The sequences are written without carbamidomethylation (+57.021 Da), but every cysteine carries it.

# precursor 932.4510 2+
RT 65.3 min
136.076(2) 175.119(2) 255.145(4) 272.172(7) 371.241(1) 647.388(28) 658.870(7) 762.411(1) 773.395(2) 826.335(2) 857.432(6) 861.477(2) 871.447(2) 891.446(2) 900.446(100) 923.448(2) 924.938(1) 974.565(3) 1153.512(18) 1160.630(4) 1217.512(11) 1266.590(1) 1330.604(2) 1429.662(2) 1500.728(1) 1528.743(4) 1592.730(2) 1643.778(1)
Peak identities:
mz,ion
175.119,y1 +R
272.172,y2 +P
371.241,y3 +V
647.388,y5 +LY
762.411,y6 +D
861.477,y7 +V
974.565,y8 +I
1160.630,y10 +GE
658.870,y11++ +R
1217.512,b10
1330.604,b11 +L
1592.730,b13 +YV
255.145,y2-NH3
826.335,b7-CH4SO
1153.512,b10-CH4SO
1266.590,b11-CH4SO
1429.662,b12-CH4SO
900.446,precursor-CH4SO++
923.448,precursor-H2O++
136.076,immonium Y
Suggested sequence: (+42.01)-M(+15.99)ENDRGEIVDLYVPR - 0.99
Modified residues: acetylation on the N-terminus and oxidation on M1
Elemental formula: C79H126N22O28S
Calculated monoisotopic mass: 1862.8833 Da
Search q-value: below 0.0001
Taxon: Sordaria macrospora
Precursor neutral mass: 1862.887 Da
Residues the ladder does not order: M1-D4, G6-E7

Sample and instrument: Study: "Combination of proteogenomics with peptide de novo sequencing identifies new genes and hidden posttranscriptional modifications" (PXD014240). Sample from Sordaria macrospora. Sample conditions: strain: R19027 (wild type); genotype: wild type; genome: PRJNA391581; material: mycelium; time: 7 days; medium: BMM liquid medium; method: trypsin digestion, pH 8. Digestion of the proteins employed trypsin.